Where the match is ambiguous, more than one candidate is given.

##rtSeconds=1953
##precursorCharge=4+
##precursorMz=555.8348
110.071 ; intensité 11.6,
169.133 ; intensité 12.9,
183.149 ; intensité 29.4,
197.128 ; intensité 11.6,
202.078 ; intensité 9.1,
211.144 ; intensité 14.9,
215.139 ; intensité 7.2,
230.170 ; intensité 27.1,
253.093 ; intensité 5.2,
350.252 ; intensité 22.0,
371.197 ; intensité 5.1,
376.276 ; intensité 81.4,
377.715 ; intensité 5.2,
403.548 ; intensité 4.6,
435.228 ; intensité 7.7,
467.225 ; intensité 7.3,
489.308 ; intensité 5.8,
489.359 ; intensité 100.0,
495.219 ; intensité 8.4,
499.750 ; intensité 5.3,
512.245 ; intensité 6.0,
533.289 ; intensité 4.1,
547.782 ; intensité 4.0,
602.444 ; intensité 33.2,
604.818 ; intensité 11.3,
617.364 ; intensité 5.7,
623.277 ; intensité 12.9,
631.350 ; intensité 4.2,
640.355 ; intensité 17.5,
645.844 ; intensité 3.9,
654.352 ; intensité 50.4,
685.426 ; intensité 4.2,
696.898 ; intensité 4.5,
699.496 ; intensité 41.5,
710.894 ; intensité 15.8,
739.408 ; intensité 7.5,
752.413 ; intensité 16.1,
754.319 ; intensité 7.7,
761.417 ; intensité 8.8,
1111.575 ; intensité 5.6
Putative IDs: {"LEDHQMK[+229.1629]PVITPLIK[+229.1629]": "99%"}
Molecular formula: C96[13C]8H176N22[15N]2O26S
Mass error: -0.7 ppm
Intensity explained: 89%
Cleavages seen: 11 of 14
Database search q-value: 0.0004
Precursor neutral mass: 2219.310 Da
Residues the ladder does not order: L1-H4
Peak identities:
m/z 110.07: imm H
m/z 169.13: internal PV-CO
m/z 183.15: internal PL-CO
m/z 197.13: internal PV
m/z 211.14: internal PL
m/z 215.14: a2
m/z 230.17: whole tag
m/z 253.09: internal DH
m/z 350.25: y4^2
m/z 371.20: b7^3
m/z 376.28: y1
m/z 403.55: b8^3
m/z 467.23: a4
m/z 489.31: internal MK[+229.1629]
m/z 489.36: y2
m/z 495.22: b4
m/z 547.78: b7-NH3^2
m/z 602.44: y3
m/z 604.82: b8^2
m/z 617.36: internal QMK[+229.1629]
m/z 623.28: b5
m/z 645.84: b9-NH3^2
m/z 654.35: b9^2
m/z 685.43: internal MK[+229.1629]PV
m/z 699.50: y4
m/z 710.89: b10^2
m/z 752.41: b11-H2O^2
m/z 754.32: b6
m/z 761.42: b11^2
m/z 1111.58: b7

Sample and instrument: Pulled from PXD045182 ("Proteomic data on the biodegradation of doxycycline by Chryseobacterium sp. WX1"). Species of origin: Chryseobacterium sp. P567. Digestion was done with trypsin. Acquisition details: instrument Orbitrap Exploris 480, fragmentation HCD.